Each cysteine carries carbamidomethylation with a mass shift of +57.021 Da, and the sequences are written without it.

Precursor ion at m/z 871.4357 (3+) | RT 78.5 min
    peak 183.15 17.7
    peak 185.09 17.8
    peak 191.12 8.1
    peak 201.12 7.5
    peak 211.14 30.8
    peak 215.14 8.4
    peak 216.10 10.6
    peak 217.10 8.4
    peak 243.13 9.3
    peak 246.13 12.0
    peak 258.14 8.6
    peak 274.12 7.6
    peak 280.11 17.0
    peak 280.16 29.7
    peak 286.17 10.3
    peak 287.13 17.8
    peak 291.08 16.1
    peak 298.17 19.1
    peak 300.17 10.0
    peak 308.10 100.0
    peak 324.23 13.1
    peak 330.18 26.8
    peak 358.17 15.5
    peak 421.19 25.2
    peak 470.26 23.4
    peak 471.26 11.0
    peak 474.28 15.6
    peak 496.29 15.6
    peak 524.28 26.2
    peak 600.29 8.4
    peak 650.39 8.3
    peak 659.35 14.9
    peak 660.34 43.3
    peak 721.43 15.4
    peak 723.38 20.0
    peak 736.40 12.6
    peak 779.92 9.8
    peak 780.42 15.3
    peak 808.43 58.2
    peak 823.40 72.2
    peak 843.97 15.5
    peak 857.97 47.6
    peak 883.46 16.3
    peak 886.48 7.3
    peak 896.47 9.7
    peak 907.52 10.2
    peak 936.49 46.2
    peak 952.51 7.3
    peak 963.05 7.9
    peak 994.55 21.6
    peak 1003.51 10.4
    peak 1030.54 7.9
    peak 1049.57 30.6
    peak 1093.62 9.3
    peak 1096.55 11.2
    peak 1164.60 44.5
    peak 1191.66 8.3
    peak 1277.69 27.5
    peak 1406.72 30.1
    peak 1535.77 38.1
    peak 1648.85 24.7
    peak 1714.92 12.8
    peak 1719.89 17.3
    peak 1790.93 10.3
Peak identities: 474.28 y4; 660.34 y6; 823.40 y7; 936.49 y8; 1049.57 y9; 1164.60 y10; 1277.69 y11; 1406.72 y12; 1535.77 y13; 1648.85 y14; 1719.89 y15; 1790.93 y16; 1003.51 y18²⁺; 1096.55 y19²⁺; 308.10 b2; 421.19 b3; 280.11 a2; 215.14 LE-CO internal; 216.10 SQ internal; 243.13 LE internal; 246.13 CI-CO internal; 274.12 CI internal; 287.13 SQA internal; 300.17 IW internal; 358.17 SQAA internal
Match: FCIWSQAALEELDIIYGENGKR [confident, 99%]
Modified residues: only the fixed ones
Elemental formula: C117H178N30O36S
Calculated mass: 2611.2741 Da
Intensity explained: 51%
Backbone bonds with an ion: 15 of 21
Precursor neutral mass: 2611.285 Da

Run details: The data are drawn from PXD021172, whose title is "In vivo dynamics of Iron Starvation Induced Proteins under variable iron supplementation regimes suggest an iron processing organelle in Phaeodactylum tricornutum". The biological source of the sample is Phaeodactylum tricornutum. Experimental condition: material: cells. Peptides were generated by digestion with trypsin. The experiment used Q Exactive Plus as its mass spectrometer.